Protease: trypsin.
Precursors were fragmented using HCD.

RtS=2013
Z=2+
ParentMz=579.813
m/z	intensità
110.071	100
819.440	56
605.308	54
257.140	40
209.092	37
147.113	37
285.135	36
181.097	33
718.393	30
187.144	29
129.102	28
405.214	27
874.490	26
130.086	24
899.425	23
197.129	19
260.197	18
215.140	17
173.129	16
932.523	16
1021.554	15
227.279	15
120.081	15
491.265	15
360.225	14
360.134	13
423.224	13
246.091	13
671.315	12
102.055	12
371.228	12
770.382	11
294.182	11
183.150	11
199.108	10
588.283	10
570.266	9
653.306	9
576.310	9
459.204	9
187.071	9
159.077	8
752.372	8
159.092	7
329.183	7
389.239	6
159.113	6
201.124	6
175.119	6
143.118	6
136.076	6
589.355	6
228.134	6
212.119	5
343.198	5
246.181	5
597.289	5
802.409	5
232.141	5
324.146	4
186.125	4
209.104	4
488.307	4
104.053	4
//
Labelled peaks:
147.113: y(1)
246.181: y(2)
360.225: y(3)
491.265: y(4)
605.308: y(5)
718.393: y(6)
819.440: y(7)
932.523: y(8)
129.102: y(1)-H2O
130.086: y(1)-NH3
343.198: y(3)-NH3
588.283: y(5)-NH3
802.409: y(7)-NH3
209.092: b(2)-H2O
423.224: b(4)-H2O
102.055: a(1)
199.108: a(2)
329.183: internal TIN
360.134: internal NMN
459.204: internal NMNV
104.053: imm. M
Sequence: EPITINMNVK
ID confidence: 99%
PTMs: none
Elemental formula: C50H87N13O16S
Theoretical neutral mass: 1157.6114 Da
Backbone bonds with an ion: 8 of 9